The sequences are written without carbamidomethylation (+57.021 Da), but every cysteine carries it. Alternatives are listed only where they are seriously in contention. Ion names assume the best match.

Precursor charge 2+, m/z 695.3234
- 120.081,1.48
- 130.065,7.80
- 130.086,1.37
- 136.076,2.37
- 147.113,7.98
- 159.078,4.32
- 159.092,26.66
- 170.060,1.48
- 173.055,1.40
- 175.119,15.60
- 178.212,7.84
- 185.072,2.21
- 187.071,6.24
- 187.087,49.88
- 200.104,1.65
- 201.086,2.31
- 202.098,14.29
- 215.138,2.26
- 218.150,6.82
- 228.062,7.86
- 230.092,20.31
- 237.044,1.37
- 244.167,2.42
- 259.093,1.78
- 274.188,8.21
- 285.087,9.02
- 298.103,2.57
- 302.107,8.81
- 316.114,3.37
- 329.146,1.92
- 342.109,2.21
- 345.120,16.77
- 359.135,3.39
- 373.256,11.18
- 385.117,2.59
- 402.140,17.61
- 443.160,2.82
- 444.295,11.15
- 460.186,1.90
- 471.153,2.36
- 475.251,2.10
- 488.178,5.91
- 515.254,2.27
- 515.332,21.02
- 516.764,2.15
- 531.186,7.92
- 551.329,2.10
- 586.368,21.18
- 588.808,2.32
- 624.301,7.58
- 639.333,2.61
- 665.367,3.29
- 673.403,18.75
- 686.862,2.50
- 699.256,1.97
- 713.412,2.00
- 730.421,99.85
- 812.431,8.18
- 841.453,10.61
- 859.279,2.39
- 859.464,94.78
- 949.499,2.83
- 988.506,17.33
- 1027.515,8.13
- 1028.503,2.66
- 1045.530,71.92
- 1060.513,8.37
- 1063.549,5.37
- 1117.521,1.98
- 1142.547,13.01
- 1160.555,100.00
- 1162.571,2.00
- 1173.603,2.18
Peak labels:
| m/z | ion |
|---|---|
| 159.08 | SA internal |
| 159.09 | immonium W |
| 173.06 | DG internal |
| 175.12 | y1 |
| 187.07 | GE internal |
| 202.10 | a1 |
| 230.09 | b1 |
| 259.09 | EE internal |
| 274.19 | y2 |
| 298.10 | GEE-18 internal |
| 316.11 | GEE internal |
| 345.12 | b2 |
| 373.26 | y3 |
| 402.14 | b3 |
| 444.30 | y4 |
| 515.33 | y5 |
| 531.19 | b4 |
| 586.37 | y6 |
| 673.40 | y7 |
| 730.42 | y8 |
| 841.45 | y9-18 |
| 859.46 | y9 |
| 988.51 | y10 |
| 1027.52 | y11-18 |
| 1028.50 | y11-17 |
| 1045.53 | y11 |
| 1142.55 | y12-18 |
| 1160.56 | y12 |
Best match: (carb)-WDGEEGSAAAVVR (high, 85%)
Mods: carbamylation on the N-terminus
Formula: C58H88N18O22
Matched intensity: 75%
Cleavages seen: 12 of 12
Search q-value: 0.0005
Source protein: Regucalcin (LOC113500261, A0A7E5W7X7)
Residues whose order the peaks leave open: none

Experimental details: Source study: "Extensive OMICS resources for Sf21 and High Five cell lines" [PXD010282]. Species listed for the study: Spodoptera frugiperda and Trichoplusia ni. Conditions of this sample: strain: High Five; material: cells; extract: tryptic peptides, high pH reversed-phase prefractionated; method: MaxQuant Andromeda peak list, HCD FTMS. Digestion: trypsin. Peaks come from MaxQuant's processed lists, in which most multiply charged fragments are given as 1+.